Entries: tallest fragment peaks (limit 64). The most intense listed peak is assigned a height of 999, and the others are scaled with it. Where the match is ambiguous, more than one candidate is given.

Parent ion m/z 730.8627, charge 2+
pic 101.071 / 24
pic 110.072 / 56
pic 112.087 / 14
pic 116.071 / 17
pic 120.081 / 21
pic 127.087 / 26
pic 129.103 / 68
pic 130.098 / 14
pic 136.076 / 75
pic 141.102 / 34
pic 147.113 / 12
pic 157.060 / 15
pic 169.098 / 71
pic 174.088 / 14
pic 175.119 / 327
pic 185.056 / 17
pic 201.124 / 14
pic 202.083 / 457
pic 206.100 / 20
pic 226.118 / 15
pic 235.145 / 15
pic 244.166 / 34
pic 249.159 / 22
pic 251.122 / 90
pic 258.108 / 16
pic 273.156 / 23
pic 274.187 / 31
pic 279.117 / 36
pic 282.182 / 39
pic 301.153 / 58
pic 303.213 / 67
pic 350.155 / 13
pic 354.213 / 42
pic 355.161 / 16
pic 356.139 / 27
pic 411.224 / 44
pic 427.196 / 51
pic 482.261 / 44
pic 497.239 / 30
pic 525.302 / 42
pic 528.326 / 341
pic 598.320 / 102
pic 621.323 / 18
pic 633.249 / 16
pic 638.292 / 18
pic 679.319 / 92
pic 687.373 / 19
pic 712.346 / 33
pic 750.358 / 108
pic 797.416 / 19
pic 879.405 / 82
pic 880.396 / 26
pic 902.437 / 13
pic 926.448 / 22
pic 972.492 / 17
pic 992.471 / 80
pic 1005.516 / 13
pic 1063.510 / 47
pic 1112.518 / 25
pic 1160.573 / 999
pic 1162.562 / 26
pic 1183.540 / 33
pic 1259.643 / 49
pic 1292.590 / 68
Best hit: SNVPALEAC[+47.9847]PQKR
Confidence in the match: high
Chemical formula: C59H101N19O22S
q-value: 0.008
Measured neutral mass: 1459.711 Da
Stretches of unproven order: S1-N2, A5-L6, P10-Q11
Identified fragments:
1160.573  y10+
202.083  b2+
528.326  y4+
175.119  y1+
750.358  y6+
679.319  y5+
879.405  y7+
169.098  internal PA
303.213  y2+
301.153  b3+
1259.643  y11+
1063.510  y9+
482.261  internal PALEA
411.224  internal PALE
354.213  internal PQK
282.182  internal PAL
141.102  internal PA-CO
101.071  immonium Q
273.156  a3+
621.323  y11-H2O++
185.056  b2-NH3+
226.118  internal PQ
112.087  immonium R-NH3
174.088  a2+

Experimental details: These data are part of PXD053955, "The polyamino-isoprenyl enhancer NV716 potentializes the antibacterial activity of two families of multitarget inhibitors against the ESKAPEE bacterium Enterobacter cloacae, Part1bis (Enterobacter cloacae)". Species sampled: Enterobacter cloacae. Protease: trypsin. The mass spectrometer was Q Exactive Plus. Peaks come from MaxQuant's processed lists, in which most multiply charged fragments are given as 1+.